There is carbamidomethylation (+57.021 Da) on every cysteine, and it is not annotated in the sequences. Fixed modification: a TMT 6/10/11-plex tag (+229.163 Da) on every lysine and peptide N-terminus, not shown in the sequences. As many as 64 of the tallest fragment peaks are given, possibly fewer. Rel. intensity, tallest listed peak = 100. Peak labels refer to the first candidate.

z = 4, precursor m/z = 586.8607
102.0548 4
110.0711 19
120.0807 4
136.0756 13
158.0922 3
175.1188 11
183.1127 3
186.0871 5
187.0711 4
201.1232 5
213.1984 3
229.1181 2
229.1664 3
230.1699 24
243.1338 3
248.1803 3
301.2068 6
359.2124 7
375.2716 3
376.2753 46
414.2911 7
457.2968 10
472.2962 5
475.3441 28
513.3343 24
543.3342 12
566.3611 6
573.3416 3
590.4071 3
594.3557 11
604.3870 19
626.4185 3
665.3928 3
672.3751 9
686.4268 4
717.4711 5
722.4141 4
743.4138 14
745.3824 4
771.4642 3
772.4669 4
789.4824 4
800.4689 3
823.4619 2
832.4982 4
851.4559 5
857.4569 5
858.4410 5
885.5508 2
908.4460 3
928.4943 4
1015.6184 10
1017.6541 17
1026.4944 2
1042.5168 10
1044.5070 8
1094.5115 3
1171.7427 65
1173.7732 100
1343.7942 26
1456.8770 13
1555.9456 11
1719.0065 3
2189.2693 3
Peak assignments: y1 376.28, y2 513.33, y3 626.42, y4 789.48, b1 359.21, b2 472.30, b3 573.34, b4 686.43, b6 1171.74, b8 1343.79, b9 1456.88, b10 1555.95, b11 1719.01, immonium E 102.05, immonium H 110.07, immonium Y 136.08, tag ion 230.17
Assignment: ELTLQKGDIVYIHK, very high
Mods: only the fixed ones
Formula: C100[13C]12H185N22[15N]3O28
Precursor mass error: +0.1 ppm
Share of listed intensity explained: 42%
Cleavages seen: 11 of 13
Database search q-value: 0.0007
Source protein: Vinexin (SORBS3, O60504)
Protein's organism: Homo sapiens
Order taken from the database: Q5-K6, G7-D8

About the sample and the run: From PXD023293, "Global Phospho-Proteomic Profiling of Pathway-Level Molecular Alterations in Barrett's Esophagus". Sample organism: Homo sapiens. Pilot study mapping proteome and phosphoproteome changes in Barrett's esophagus lesions versus paired adjacent normal squamous tissue and biopsies from non-Barrett's patients. Two cohorts of ten biopsies each (discovery, deeply fractionated; validation, shallow) were TMT-multiplexed, with phosphopeptide enrichment. Sample conditions: material: esophageal biopsy; multiplexed: Barrett's esophagus, paired adjacent normal and non-Barrett's control biopsies. Proteins were cut into peptides with trypsin. The mass spectrometer was Q Exactive HF-X. Processing: isotope clusters collapsed and converted to charge 1; other peaks left as measured.